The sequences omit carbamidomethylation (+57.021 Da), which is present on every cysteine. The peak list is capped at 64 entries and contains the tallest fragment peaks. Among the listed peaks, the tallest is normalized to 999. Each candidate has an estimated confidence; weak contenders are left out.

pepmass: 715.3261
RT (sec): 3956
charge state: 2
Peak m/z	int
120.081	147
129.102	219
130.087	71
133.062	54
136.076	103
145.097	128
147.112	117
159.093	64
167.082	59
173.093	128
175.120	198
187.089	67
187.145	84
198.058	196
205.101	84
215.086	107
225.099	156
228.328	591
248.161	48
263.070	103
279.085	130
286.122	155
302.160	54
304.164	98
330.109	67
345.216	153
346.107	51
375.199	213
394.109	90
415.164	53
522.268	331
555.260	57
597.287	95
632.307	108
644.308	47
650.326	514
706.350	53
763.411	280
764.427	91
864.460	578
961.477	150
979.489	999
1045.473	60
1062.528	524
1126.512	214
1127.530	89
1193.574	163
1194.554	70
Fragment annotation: 120.081 Imm-F | 145.097 a2 | 173.093 b2 | 175.120 y1 | 263.070 int(M(ox)D) | 279.085 int(MM(ox)) | 286.122 b3-H2O | 304.164 y2 | 375.199 y3 | 394.109 int(MM(ox)D) | 522.268 y4 | 650.326 y5 | 763.411 y6 | 864.460 y7 | 961.477 y8-H2O | 979.489 y8 | 1062.528 y9-CH4SO
First choice: ATMM(ox)DTIQFAER
Probability correct: 99%
Chemical formula: C59H96N16O21S2; Bond coverage: 9 of 11; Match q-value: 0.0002; From protein: Pilin (pilE1_2, A0AAX2J4N2)

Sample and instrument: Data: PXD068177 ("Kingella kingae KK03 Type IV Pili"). Taxon: Kingella kingae PYKK081. The sample: strain: KK03; genotype: wild type; material: purified type IV pili; medium: chocolate agar. Protease: trypsin. The mass spectrometer was Orbitrap Exploris 480.